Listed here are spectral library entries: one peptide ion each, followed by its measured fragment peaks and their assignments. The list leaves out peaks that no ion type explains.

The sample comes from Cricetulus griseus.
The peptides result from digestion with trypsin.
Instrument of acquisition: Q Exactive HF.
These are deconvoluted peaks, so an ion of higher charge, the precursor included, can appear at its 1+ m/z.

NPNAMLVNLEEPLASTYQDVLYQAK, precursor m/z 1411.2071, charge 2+
195.0765(13) b2-17
212.1026(36) b2
283.1390(35) int. PNA
292.1280(11) int. YQ
309.1182(17) b3-17
316.1655(7) int. AML
317.1289(9) int. NAM
326.1430(9) b3
328.1973(10) y3-18
329.1813(10) y3-17
346.2083(10) y3
379.1706(7) b4-18
380.1549(37) b4-17
397.1853(30) b4
414.1790(19) int. PNAM
430.2099(7) int. NAML
509.2709(26) y4
511.1941(37) b5-17
527.2635(17) int. PNAML
528.2185(24) b5
613.3090(11) a6
622.3539(30) y5
624.2779(39) b6-17
626.3337(14) int. PNAMLV
641.3057(34) b6
721.4250(20) y6
723.3455(25) b7-17
740.3765(27) b7
836.4510(16) y7
837.4014(13) b8-17
947.4745(14) y8-17
950.4738(10) b9-17
964.5140(9) y8
967.5012(7) b9
1127.5592(15) y9
1228.6125(13) y10
1315.6516(32) y11
1386.6851(20) y12
1579.7826(7) y14-17
1596.8250(100) y14
1707.8547(15) y15-18
1725.8595(33) y15
1836.8813(11) y16-18
1854.9230(25) y16
1967.9662(8) y17
2082.0432(31) y18
2181.1057(7) y19
Estimated confidence: confident, 99%